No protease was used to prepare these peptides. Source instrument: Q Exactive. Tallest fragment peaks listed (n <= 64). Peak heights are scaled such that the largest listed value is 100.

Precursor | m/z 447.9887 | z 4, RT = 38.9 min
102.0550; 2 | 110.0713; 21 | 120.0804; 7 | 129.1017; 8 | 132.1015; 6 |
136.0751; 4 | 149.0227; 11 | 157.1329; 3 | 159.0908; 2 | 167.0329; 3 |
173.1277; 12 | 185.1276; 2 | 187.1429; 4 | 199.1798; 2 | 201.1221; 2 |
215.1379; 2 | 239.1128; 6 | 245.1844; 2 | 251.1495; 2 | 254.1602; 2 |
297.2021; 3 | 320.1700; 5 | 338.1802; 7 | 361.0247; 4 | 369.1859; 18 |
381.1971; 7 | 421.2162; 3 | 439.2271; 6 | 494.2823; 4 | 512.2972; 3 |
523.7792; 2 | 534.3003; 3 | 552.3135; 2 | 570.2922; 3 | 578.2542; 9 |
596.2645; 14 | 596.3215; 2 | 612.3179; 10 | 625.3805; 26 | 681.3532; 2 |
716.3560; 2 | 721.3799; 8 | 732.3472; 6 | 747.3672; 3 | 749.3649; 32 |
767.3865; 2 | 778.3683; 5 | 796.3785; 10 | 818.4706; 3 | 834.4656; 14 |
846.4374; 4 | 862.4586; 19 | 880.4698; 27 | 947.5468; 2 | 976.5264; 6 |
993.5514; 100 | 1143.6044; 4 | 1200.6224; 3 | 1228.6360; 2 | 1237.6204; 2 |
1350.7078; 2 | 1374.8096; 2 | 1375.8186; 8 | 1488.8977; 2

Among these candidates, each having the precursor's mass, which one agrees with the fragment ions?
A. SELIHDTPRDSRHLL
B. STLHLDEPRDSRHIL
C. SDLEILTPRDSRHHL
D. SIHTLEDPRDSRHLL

D, i.e. SIHTLEDPRDSRHLL. b and y ions matched to peaks: 5 for A, 10 for B, 1 for C and 12 for D.

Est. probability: 99%
Fragment ions: 102.0550: E immonium; 110.0713: H immonium; 132.1015: y1; 173.1277: a2; 187.1429: int(TL-CO); 201.1221: b2; 215.1379: int(TL); 239.1128: int(HT); 245.1844: y2; 251.1495: int(IH); 254.1602: int(PR); 320.1700: b3-H2O; 338.1802: b3; 369.1859: int(DPR); 381.1971: int(SRH); 421.2162: b4-H2O; 439.2271: b4; 494.2823: int(SRHL); 534.3003: b5-H2O; 552.3135: b5; 612.3179: int(PRDSR); 625.3805: y5; 681.3532: b6; 778.3683: b7-H2O; 796.3785: b7; 976.5264: y8-NH3; 993.5514: y8; 1237.6204: y10; 1350.7078: y11